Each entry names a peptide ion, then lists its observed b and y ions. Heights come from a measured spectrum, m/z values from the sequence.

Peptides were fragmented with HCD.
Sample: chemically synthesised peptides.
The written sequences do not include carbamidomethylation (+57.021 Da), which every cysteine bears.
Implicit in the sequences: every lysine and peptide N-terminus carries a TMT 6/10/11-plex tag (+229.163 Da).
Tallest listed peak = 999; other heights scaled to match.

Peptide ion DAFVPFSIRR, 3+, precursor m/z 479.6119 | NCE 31
<peaks>
> 175.119 = 440 (y1)
> 222.656 = 30 (y3++)
> 266.172 = 70 (y4++)
> 331.220 = 30 (y2)
> 339.706 = 10 (y5++)
> 345.197 = 90 (b1)
> 388.232 = 999 (y6++)
> 416.234 = 330 (b2)
> 437.767 = 60 (y7++)
> 444.304 = 40 (y3)
> 511.301 = 20 (y8++)
> 531.336 = 130 (y4)
> 546.819 = 170 (y9++)
> 563.303 = 839 (b3)
> 631.858 = 160 (b9++)
> 662.371 = 490 (b4)
> 678.405 = 80 (y5)
> 775.457 = 230 (y6)
</peaks>

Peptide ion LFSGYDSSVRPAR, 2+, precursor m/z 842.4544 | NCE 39
<peaks>
> 175.119 = 350 (y1)
> 343.209 = 519 (y3)
> 343.254 = 999 (b1)
> 386.725 = 50 (y7++)
> 490.323 = 390 (b2)
> 499.310 = 30 (y4)
> 577.355 = 230 (b3)
> 634.376 = 180 (b4)
> 671.354 = 280 (b10++)
> 719.880 = 30 (b11++)
> 755.399 = 519 (b12++)
> 772.442 = 400 (y7)
> 797.440 = 130 (b5)
> 887.469 = 30 (y8)
> 912.466 = 769 (b6)
> 999.498 = 90 (b7)
> 1086.531 = 130 (b8)
> 1107.554 = 40 (y10)
> 1194.586 = 40 (y11)
> 1341.655 = 140 (y12)
> 1509.790 = 160 (b12)
</peaks>

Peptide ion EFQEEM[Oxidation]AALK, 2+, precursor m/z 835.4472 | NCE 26
<peaks>
> 359.213 = 579 (b1)
> 376.276 = 999 (y1)
> 489.360 = 480 (y2)
> 506.281 = 320 (b2)
> 560.397 = 240 (y3)
> 631.434 = 310 (y4)
> 634.340 = 380 (b3)
> 763.382 = 420 (b4)
> 778.469 = 190 (y5)
> 892.425 = 470 (b5)
> 907.512 = 240 (y6)
> 1036.555 = 170 (y7)
> 1039.460 = 110 (b6)
> 1110.497 = 170 (b7)
> 1164.613 = 160 (y8)
> 1181.535 = 250 (b8)
> 1294.619 = 420 (b9)
> 1311.682 = 270 (y9)
</peaks>

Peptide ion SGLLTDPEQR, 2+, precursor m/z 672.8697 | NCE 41
<peaks>
> 175.119 = 220 (y1)
> 303.178 = 410 (y2)
> 317.202 = 80 (b1)
> 374.224 = 140 (b2)
> 432.220 = 10 (y3)
> 487.308 = 260 (b3)
> 529.273 = 999 (y4)
> 600.392 = 130 (b4)
> 701.440 = 50 (b5)
> 816.466 = 270 (b6)
> 1042.562 = 10 (b8)
</peaks>

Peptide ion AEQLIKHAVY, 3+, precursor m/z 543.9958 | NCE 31
<peaks>
> 182.081 = 24 (y1)
> 281.150 = 24 (y2)
> 423.755 = 12 (y5++)
> 430.250 = 36 (b2)
> 489.246 = 60 (y4)
> 558.308 = 156 (b3)
> 571.371 = 999 (b6++)
> 639.900 = 156 (b7++)
> 671.393 = 144 (b4)
> 675.419 = 48 (b8++)
> 784.477 = 24 (b5)
> 846.503 = 60 (y5)
> 959.588 = 12 (y6)
</peaks>

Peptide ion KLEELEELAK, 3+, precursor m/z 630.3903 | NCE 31
<peaks>
> 294.218 = 60 (b1++)
> 350.760 = 40 (b2++)
> 376.276 = 420 (y1)
> 415.281 = 200 (b3++)
> 447.313 = 619 (y2)
> 479.802 = 509 (b4++)
> 536.344 = 390 (b5++)
> 560.397 = 360 (y3)
> 600.866 = 739 (b6++)
> 665.387 = 999 (b7++)
> 689.440 = 280 (y4)
> 721.929 = 539 (b8++)
> 757.448 = 250 (b9++)
> 818.482 = 250 (y5)
> 931.566 = 150 (y6)
> 958.597 = 40 (b4)
> 1060.609 = 70 (y7)
> 1071.681 = 40 (b5)
> 1302.735 = 50 (y9)
> 1329.767 = 40 (b7)
</peaks>

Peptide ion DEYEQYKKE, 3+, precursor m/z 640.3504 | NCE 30
<peaks>
> 345.197 = 999 (b1)
> 431.792 = 220 (y3++)
> 474.240 = 699 (b2)
> 505.318 = 280 (y2)
> 513.323 = 360 (y4++)
> 577.353 = 799 (y5++)
> 637.303 = 330 (b3)
> 641.874 = 400 (y6++)
> 707.866 = 410 (b7++)
> 723.406 = 629 (y7++)
> 766.346 = 549 (b4)
> 787.927 = 629 (y8++)
> 894.404 = 210 (b5)
</peaks>